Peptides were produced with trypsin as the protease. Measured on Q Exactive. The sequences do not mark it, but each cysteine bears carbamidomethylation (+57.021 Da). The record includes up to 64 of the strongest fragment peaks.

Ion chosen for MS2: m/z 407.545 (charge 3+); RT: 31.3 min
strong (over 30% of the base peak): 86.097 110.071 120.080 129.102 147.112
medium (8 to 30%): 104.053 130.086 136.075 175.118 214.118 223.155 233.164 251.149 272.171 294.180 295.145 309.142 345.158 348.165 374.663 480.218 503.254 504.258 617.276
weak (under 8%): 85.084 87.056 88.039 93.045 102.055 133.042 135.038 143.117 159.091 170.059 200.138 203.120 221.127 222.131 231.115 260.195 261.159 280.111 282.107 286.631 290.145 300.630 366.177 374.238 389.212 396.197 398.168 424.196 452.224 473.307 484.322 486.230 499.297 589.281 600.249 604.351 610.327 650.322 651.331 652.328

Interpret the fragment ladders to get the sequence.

For the precursor at m/z 407.545 in charge state 3+, the neutral mass is 1219.613 Da.

y ladder, read from the C-terminal end, beginning with water plus a proton (19.018):
y1 147.112: +128.094 = K
y2 260.195: +113.083 = L/I
y3 374.238: +114.043 = N
y4 473.307: +99.069 = V
y5 604.351: +131.044 = M
Whole peptide (MH+) minus the last y ion: 616.27 = a gap of unknown composition

b series from the N-terminal end, starting value H+ (1.007):
b2 251.149: +250.142 = possibly H + L/I
b3 366.177: +115.028 = D
b4 480.218: +114.041 = N
b5 617.276: +137.058 = H

Combined: [gap 250.142]DNHMVNLK. These steps give only the mass of each gap. Read L as L or I.

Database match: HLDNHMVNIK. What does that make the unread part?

250.142: HL, 250.143 by calculation
Calculated mass 1219.613 Da; observed 1219.613 Da.

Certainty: very strong
Ions assigned: 86.097 L/I immonium, 87.056 N immonium, 88.039 D immonium, 104.053 M immonium, 110.071 H immonium, 129.102 y1-H2O, 130.086 y1-NH3, 147.112 y1, 203.120 internal-MV-CO, 214.118 internal-VN, 223.155 a2, 231.115 internal-MV, 251.149 b2, 260.195 y2, 300.630 b5-NH3^2+, 309.142 b5^2+, 345.158 internal-MVN, 348.165 b3-H2O, 366.177 b3, 374.238 y3, 374.663 b6^2+, 424.196 b7^2+, 452.224 a4, 473.307 y4, 480.218 b4, 589.281 a5, 600.249 b5-NH3, 604.351 y5, 617.276 b5